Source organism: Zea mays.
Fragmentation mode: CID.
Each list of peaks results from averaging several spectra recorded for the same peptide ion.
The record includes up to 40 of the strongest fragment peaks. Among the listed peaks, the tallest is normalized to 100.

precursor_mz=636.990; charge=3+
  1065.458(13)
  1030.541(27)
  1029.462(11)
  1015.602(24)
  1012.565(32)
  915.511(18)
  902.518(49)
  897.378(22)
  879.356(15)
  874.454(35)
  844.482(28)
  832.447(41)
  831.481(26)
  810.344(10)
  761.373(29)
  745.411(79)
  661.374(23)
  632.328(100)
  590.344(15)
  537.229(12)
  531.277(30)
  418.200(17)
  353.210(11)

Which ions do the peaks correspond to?
y3 +QDR 418.200
y4 +L 531.277
y5 +T 632.328
y6 +I 745.411
y7 +V 844.482
y8 +A 915.511
y9 +P 1012.565
b4 537.229
b6 +C[Carbamidomethyl]L 810.344
b7 +S 897.378
b9 +PA 1065.458
b7-H2O 879.356

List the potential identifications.
1. LMEYC[Carbamidomethyl]LSPAVITLQDR - 99%

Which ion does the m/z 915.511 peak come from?
At m/z 915.511: y8, corresponding to the last 8 residues (AVITLQDR), charge 1+.

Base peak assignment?
At m/z 632.328: y5, corresponding to the last 5 residues (TLQDR), charge 1+.

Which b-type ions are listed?
b4, b6, b7 and b9.